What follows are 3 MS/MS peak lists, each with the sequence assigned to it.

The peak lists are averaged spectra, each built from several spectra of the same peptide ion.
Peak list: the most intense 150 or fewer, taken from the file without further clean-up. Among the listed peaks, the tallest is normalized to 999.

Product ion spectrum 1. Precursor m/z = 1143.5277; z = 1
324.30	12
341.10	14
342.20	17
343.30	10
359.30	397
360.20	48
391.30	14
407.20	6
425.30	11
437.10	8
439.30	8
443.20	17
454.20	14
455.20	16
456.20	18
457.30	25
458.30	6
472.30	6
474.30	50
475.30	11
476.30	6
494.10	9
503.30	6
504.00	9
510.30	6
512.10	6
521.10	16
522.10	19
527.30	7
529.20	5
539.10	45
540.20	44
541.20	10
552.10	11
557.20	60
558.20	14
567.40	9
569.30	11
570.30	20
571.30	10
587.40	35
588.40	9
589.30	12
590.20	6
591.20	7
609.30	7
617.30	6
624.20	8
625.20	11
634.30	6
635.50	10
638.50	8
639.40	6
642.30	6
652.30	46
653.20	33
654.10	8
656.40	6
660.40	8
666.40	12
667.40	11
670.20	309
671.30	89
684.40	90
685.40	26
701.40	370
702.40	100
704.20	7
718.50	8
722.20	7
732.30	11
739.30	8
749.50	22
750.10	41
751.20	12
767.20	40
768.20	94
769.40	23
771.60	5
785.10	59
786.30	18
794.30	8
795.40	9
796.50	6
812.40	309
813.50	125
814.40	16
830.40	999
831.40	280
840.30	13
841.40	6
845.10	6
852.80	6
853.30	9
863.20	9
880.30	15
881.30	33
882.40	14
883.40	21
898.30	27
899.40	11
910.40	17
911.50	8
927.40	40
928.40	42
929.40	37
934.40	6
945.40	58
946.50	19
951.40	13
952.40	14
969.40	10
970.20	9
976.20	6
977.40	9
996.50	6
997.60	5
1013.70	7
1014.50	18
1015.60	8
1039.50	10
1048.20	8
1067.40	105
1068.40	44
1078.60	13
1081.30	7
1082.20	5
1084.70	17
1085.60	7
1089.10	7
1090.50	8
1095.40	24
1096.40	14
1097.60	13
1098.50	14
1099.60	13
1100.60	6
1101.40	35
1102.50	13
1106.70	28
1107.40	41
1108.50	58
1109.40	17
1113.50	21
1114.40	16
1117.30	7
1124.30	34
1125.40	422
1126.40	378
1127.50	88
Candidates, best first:
  Q[Gln->pyro-Glu]SDENLDLAR (prob. 0.99)
Calculated mass: 1142.5204 Da
Intensity explained: 57%
Protein: Lon protease homolog, mitochondrial (Lonp1, Q924S5)
Species: Rattus norvegicus
Order not shown by the fragments: Q1-S2, N5-L6, L8-R10
Peak annotations: {"830.40": "y7", "1125.40": "precursor-H2O", "359.30": "y3", "701.40": "y6", "812.40": "y7-H2O", "670.20": "b6", "831.40": "y7 M+1", "813.50": "y7-H2O M+1", "702.40": "y6 M+1", "684.40": "y6-NH3", "671.30": "b6 M+1", "945.40": "y8", "360.20": "y3 M+1", "685.40": "y6-NH3 M+1", "946.50": "y8 M+1"}

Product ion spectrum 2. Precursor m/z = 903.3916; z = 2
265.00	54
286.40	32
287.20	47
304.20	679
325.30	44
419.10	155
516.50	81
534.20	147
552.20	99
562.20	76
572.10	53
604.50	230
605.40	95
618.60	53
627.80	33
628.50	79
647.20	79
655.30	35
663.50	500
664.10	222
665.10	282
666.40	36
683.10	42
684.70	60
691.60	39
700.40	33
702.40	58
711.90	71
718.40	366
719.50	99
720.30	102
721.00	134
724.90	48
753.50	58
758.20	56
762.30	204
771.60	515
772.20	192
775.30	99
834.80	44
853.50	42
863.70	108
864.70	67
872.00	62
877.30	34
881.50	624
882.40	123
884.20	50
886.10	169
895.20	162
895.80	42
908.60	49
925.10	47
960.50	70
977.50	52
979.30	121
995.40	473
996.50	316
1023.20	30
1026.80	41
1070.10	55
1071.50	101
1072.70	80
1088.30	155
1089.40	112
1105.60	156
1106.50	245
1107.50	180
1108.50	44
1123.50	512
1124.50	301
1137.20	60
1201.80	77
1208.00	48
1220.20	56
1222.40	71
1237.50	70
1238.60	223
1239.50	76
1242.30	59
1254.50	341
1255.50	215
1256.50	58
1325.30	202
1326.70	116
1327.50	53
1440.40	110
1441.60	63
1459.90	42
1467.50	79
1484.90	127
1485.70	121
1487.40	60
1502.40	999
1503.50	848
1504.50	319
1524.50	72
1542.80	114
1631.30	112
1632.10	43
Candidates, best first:
  TYTDAMQNYNGKDER (prob. 0.99)
Calculated mass: 1804.7686 Da
Intensity explained: 67%
Order not shown by the fragments: T1-Y2, G11-K12, E14-R15
Peak annotations: {"1502.40": "b13", "1503.50": "b13 M+1", "304.20": "y2", "881.50": "y7", "771.60": "y13++", "1123.50": "y9", "663.50": "y11++", "995.40": "y8", "718.40": "y6", "1254.50": "y10", "996.50": "y8 M+1", "1124.50": "y9 M+1", "665.10": "b6-H2O", "1106.50": "y9-NH3", "604.50": "y5", "1255.50": "y10 M+1", "762.30": "y13-H2O++", "1107.50": "y9-NH3 M+1", "895.20": "precursor-NH3++", "419.10": "y3", "1088.30": "b9", "534.20": "b5-H2O", "721.00": "y12++", "882.40": "y7 M+1", "1089.40": "b9 M+1", "1440.40": "y12", "1071.50": "b9-NH3", "552.20": "b5", "719.50": "y6 M+1", "605.40": "y5 M+1", "1072.70": "b9-NH3 M+1", "562.20": "y9++", "1237.50": "y10-NH3", "1441.60": "y12 M+1", "265.00": "b2", "977.50": "y8-H2O", "287.20": "y2-NH3", "683.10": "b6", "655.30": "a6", "700.40": "y6-H2O", "627.80": "y10++"}

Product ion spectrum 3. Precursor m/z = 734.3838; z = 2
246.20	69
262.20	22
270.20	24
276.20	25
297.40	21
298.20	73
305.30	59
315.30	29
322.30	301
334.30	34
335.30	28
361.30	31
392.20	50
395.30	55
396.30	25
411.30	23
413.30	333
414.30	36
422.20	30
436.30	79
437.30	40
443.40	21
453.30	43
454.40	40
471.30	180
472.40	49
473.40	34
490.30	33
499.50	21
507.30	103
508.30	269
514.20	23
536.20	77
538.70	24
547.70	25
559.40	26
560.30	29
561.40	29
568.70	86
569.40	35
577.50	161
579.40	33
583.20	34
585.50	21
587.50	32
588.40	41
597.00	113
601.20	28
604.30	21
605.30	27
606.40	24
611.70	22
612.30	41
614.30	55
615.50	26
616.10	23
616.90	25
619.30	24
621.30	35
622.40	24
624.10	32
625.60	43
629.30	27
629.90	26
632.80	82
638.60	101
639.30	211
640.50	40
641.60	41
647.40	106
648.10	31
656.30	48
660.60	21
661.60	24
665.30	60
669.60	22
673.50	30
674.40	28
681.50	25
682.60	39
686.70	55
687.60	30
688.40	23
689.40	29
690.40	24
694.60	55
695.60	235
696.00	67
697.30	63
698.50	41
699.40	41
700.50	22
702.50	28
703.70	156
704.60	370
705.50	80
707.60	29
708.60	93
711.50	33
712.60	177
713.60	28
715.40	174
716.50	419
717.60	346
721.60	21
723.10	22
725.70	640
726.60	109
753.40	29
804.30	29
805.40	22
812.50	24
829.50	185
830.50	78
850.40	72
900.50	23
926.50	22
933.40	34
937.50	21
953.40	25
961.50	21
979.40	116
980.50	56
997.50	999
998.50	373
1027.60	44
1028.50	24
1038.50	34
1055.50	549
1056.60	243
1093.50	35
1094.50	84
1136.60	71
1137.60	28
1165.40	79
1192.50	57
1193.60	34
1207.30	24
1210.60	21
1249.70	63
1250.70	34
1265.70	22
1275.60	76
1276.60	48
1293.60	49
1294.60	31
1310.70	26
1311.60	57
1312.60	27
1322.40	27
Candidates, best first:
  WKRPFNPEHTR (prob. 0.99)
Calculated mass: 1466.7531 Da
Intensity explained: 43%
Protein: Alpha-1-antiproteinase (Serpina1, P17475)
Species: Rattus norvegicus
Order not shown by the fragments: W1-K2
Peak annotations: {"997.50": "y8", "725.70": "precursor-H2O++", "1055.50": "b8", "998.50": "y8 M+1", "413.30": "y3", "1056.60": "b8 M+1", "639.30": "y5", "829.50": "b6", "471.30": "b3", "715.40": "b5", "577.50": "y9++", "979.40": "y8-H2O", "597.00": "b9++", "647.40": "b10++", "830.50": "b6 M+1", "298.20": "b2-NH3", "1136.60": "y9-NH3", "1293.60": "b10", "472.40": "b3 M+1", "453.30": "b3-H2O", "414.30": "y3 M+1", "621.30": "y5-H2O", "1038.50": "b8-NH3", "1294.60": "b10 M+1", "753.40": "y6", "1137.60": "y9-NH3 M+1", "276.20": "y2", "900.50": "y7", "926.50": "b7", "443.40": "a3"}

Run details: Organism: Rattus norvegicus. Note that fragmentation was by CID. Fragment m/z values are accurate only to about 0.5.